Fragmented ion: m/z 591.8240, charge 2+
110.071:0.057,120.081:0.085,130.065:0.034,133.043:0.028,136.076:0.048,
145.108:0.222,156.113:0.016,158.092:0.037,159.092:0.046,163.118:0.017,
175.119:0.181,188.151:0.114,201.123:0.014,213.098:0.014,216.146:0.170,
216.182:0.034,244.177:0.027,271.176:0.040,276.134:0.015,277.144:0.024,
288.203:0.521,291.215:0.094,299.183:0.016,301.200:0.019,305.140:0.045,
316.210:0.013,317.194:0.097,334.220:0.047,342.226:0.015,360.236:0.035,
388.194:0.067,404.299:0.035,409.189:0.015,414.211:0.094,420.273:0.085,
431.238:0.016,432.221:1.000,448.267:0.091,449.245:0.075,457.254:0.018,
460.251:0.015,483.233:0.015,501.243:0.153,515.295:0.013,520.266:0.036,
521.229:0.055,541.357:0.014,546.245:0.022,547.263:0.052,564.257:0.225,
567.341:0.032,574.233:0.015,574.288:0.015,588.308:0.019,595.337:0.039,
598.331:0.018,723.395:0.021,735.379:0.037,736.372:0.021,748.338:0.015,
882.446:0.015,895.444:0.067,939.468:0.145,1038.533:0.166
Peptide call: (+144.10)-VGFFQGDIR (confident)
Modifications: an iTRAQ 4-plex tag on the N-terminus; Monoisotopic mass: 1181.6315 Da; Precursor mass error: +1.7 ppm; Species: Mus musculus; Observed mass: 1181.633 Da; Stretches of unproven order: G6-D7
Peak identities:
110.071:0.057 <?>,120.081:0.085 <imm(F)>,130.065:0.034 <?>,133.043:0.028 <?>,136.076:0.048 <?>,
145.108:0.222 <intact tag>,156.113:0.016 <?>,158.092:0.037 <y1-NH3>,159.092:0.046 <?>,163.118:0.017 <?>,
175.119:0.181 <y1>,188.151:0.114 <?>,201.123:0.014 <?>,213.098:0.014 <?>,216.146:0.170 <?>,
216.182:0.034 <a1>,244.177:0.027 <b1>,271.176:0.040 <y2-NH3>,276.134:0.015 <?>,277.144:0.024 <?>,
288.203:0.521 <y2>,291.215:0.094 <?>,299.183:0.016 <?>,301.200:0.019 <b2>,305.140:0.045 <?>,
316.210:0.013 <?>,317.194:0.097 <?>,334.220:0.047 <?>,342.226:0.015 <?>,360.236:0.035 <?>,
388.194:0.067 <?>,404.299:0.035 <?>,409.189:0.015 <?>,414.211:0.094 <?>,420.273:0.085 <a3>,
431.238:0.016 <?>,432.221:1.000 <?>,448.267:0.091 <b3>,449.245:0.075 <?>,457.254:0.018 <?>,
460.251:0.015 <y4>,483.233:0.015 <?>,501.243:0.153 <?>,515.295:0.013 <?>,520.266:0.036 <?>,
521.229:0.055 <?>,541.357:0.014 <?>,546.245:0.022 <?>,547.263:0.052 <?>,564.257:0.225 <?>,
567.341:0.032 <a4>,574.233:0.015 <?>,574.288:0.015 <?>,588.308:0.019 <y5>,595.337:0.039 <b4>,
598.331:0.018 <?>,723.395:0.021 <b5>,735.379:0.037 <y6>,736.372:0.021 <?>,748.338:0.015 <?>,
882.446:0.015 <y7>,895.444:0.067 <b7>,939.468:0.145 <y8>,1038.533:0.166 <?>

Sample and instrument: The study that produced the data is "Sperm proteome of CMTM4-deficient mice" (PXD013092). The sample is from Mus musculus. Experimental condition: material: sperm; itraq mix: Cmtm4 knockout and wild type. Digestion: trypsin. Instrument: Q Exactive.